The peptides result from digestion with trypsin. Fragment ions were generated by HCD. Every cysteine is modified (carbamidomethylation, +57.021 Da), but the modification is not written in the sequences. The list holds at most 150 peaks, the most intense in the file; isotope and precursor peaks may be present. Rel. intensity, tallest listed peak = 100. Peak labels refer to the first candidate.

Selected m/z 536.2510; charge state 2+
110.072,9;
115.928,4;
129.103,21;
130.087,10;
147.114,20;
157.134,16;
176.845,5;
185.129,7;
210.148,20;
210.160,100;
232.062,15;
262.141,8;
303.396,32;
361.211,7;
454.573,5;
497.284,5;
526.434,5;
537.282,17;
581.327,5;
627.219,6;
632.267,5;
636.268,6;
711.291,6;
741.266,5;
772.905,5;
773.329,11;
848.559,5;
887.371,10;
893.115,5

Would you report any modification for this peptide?
No, nothing to report.

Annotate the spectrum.
147.114 (y1 +K); 262.141 (y2 +D); 361.211 (y3 +V); 636.268 (y5 +CD); 773.329 (y6 +H); 887.371 (y7 +N); 185.129 (b2 +LA); 711.291 (b6); 129.103 (y1-H2O); 130.087 (y1-NH3); 157.134 (a2); 110.072 (imm(H))

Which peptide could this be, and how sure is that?
LANHCDVDK
Posterior probability: 99%
Other candidates: none found